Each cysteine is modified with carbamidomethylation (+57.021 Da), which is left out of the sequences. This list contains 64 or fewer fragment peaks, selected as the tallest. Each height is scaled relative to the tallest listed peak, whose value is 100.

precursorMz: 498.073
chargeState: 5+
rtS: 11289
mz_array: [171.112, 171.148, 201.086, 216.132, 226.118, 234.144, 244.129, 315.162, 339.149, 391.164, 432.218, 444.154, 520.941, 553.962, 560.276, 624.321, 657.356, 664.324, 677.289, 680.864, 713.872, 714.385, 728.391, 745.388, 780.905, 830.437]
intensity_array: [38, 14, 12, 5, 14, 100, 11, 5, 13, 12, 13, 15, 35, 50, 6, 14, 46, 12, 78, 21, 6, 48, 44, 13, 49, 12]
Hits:
* GIDKATAAVVAELKNLSKPCADSK (0.90)
Elemental formula: C106H184N30O36S | Monoisotopic mass: 2485.3210 Da | Share of listed intensity explained: 82% | Cleavages seen: 11 of 23 | Protein match: Chaperonin GroEL (groEL, Q88N55) | Position in protein: 119-142 | Protein's organism: Pseudomonas putida | Measured neutral mass: 2485.329 Da | Stretches of unproven order: G1-I2, D3-A7, N15-K18, P19-D22, S23-K24
What each peak is: 171.112 b2 | 201.086 internal AE | 216.132 y2-H2O | 234.144 y2 | 244.129 internal DK | 339.149 y6^2+ | 444.154 internal PCAD | 520.941 y14^3+ | 553.962 y15^3+ | 560.276 y10^2+ | 624.321 y11^2+ | 657.356 b7 | 677.289 y6 | 680.864 y12^2+ | 728.391 b8 | 745.388 y13^2+ | 780.905 y14^2+ | 830.437 y15^2+

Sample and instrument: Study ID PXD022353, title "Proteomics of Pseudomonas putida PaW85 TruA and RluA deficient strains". Sample origin: Pseudomonas putida KT2440. The sample: strain: PaW85 (KT2440 isogenic); material: whole cells; genotype: truA deletion; medium: M9 glucose + casamino acids; time: mid-log phase. Digestion enzyme: trypsin. Data were collected on LTQ Orbitrap XL.